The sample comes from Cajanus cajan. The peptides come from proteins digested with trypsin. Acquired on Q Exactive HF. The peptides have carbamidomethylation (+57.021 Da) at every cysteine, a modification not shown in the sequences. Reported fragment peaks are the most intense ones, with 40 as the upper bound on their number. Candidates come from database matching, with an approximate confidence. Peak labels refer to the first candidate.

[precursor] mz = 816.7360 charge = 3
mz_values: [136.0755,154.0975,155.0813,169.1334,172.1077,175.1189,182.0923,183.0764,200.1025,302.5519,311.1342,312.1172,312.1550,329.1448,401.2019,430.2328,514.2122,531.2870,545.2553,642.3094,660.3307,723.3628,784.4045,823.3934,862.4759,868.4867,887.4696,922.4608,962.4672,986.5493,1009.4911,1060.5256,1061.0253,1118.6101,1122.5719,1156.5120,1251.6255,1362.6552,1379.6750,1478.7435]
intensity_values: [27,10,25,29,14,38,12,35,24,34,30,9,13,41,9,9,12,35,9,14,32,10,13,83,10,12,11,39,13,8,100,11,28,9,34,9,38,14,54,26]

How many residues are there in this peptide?
A total of 21 residues.

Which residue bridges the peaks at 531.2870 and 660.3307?
For a gap of 129.0437, the match is glutamate (E), with residue mass 129.0426.

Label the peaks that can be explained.
y8 1009.4911 | y6 823.3934 | y11 1379.6750 | b3 329.1448 | y7 922.4608 | y1 175.1189 | y10 1251.6255 | b2-NH3 183.0764 | y4 531.2870 | y9 1122.5719 | y5 660.3307 | b3-H2O 311.1342 | y18++ 13C 1061.0253 | imm(Y) 136.0755 | y12 1478.7435 | b2 200.1025 | PVDSDK internal 642.3094 | y11-NH3 1362.6552 | a2 172.1077 | y16++ 962.4672 | PVD internal 312.1550 | b2-H2O 182.0923 | PVDSD internal 514.2122 | y18++ 1060.5256 | b3-NH3 312.1172

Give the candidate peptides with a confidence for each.
QAEPVDSDKVQELSVYEINER, probability 0.99

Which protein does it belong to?
allene-oxide cyclase (KK1_019437, A0A151TCR4), residues 74 to 94.

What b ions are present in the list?
b2 and b3.

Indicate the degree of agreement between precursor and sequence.
The calculated m/z equals 816.7345; accordingly, the error equals +1.9 ppm.

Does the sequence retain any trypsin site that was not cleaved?
1: after K9.